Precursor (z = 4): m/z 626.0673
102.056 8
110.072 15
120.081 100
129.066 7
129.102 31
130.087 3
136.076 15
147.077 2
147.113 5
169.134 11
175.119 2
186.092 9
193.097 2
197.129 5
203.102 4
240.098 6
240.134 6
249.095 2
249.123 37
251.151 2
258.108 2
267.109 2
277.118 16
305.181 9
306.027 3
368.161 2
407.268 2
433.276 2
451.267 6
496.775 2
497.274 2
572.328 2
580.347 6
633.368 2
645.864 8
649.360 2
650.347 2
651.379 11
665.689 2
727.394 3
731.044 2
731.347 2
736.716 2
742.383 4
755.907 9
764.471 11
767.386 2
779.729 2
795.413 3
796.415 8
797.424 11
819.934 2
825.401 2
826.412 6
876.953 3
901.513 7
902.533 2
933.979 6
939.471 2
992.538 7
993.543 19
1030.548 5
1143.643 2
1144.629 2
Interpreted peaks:
y1 147.113
y3 305.181
y4 433.276
y5 580.347
y6 651.379
y7 764.471
y8 901.513
y8^2+ 451.267
y10 1143.643
y10^2+ 572.328
y11^2+ 645.864
y12^2+ 727.394
y13^2+ 755.907
y15^2+ 819.934
y16^2+ 876.953
y17^2+ 933.979
y18^3+ 665.689
y20^3+ 742.383
b2 277.118
y1-H2O 129.102
y1-NH3 130.087
y6-H2O 633.368
a2 249.123
internal GA 129.066
internal HL 251.151
internal EH 267.109
internal GYF 368.161
imm E 102.056
imm H 110.072
imm F 120.081
imm Y 136.076
Best candidate: FETEKNNGAGYFLEHLAFKGTK 99%
PTMs: none | Theoretical neutral mass: 2500.2387 Da | Cleavages seen: 16 of 21 | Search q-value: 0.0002 | Source protein: Cytochrome b-c1 complex subunit 1, mitochondrial (UQCRC1, P31930) | Protein's organism: Homo sapiens | Observed mass: 2500.240 Da | Order taken from the database: F1-E2, T3-E4, G8-A9, L13-E14, G20-T21

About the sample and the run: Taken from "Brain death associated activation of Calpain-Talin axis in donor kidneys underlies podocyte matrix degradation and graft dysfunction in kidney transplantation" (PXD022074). The sample comes from Homo sapiens. The sample: run type: fraction series; material: kidney cortex biopsy, pooled; fraction: gel slice 14. The proteins were cleaved with trypsin. Acquisition was done on Q Exactive HF.